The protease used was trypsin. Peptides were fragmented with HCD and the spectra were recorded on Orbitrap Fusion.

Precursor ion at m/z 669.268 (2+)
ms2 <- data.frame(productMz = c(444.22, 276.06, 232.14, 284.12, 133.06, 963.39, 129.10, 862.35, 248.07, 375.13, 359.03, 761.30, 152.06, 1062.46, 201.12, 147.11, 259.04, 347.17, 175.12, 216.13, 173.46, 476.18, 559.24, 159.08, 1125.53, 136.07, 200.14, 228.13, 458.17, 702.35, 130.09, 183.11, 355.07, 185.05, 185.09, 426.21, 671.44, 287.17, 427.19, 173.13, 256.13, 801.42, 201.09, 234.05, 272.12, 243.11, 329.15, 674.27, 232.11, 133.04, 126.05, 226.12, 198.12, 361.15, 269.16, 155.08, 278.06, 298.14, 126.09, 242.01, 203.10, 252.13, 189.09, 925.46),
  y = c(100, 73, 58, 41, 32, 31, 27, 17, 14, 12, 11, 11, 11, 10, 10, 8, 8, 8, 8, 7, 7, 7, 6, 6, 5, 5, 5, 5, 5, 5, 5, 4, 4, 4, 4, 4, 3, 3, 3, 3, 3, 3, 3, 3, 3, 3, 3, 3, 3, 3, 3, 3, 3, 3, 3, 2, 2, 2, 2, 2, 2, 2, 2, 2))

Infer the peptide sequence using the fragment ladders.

Precursor m/z = 669.268, charge = 2+, neutral mass = 1336.521 Da.

From a start of water plus a proton (19.018), the y ions read from the C-terminal end:
y1 175.12: +156.10 = R
y2 232.14: +57.02 = G
y3 347.17: +115.03 = tentatively D
y4 444.22: +97.05 = P
y5 559.24: +115.02 = D
y6 674.27: +115.03 = D
y7 761.30: +87.03 = S
y8 862.35: +101.05 = T
y9 963.39: +101.04 = T
y10 1062.46: +99.07 = V
End of the y ladder to MH+: 275.07 = a gap (could be C(+57.02) + D, in either order)

b series, read from the N-terminus, starting from a proton (1.007):
b2 276.06: +275.05 = a gap (could be C(+57.02) + D, in either order)
b3 375.13: +99.07 = V
b4 476.18: +101.05 = T

These singly charged ions give only part of the sequence: [gap 275.05]VTTSDDP[gap 115.03]GR.

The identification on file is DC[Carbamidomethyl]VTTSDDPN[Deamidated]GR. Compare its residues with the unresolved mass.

DC[Carbamidomethyl] weighs 275.058, for the gap of 275.05.
N[Deamidated] weighs 115.027, for the gap of 115.03.
Calculated mass 1336.520 Da; observed 1336.521 Da.

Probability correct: 0.99
Matched peaks: 133.04 is C(cam) immonium, 173.13 is internal VT-CO, 175.12 is y1, 183.11 is internal VT-H2O, 185.09 is internal TT-H2O, 189.09 is internal TS, 201.12 is internal VT, 203.10 is internal TT, 232.14 is y2, 248.07 is a2, 276.06 is b2, 329.15 is y3-H2O, 347.17 is y3, 361.15 is internal C[Carbamidomethyl]VT, 375.13 is b3, 426.21 is y4-H2O, 427.19 is y4-NH3, 444.22 is y4, 458.17 is b4-H2O, 476.18 is b4, 559.24 is y5, 674.27 is y6, 761.30 is y7, 862.35 is y8, 963.39 is y9, 1062.46 is y10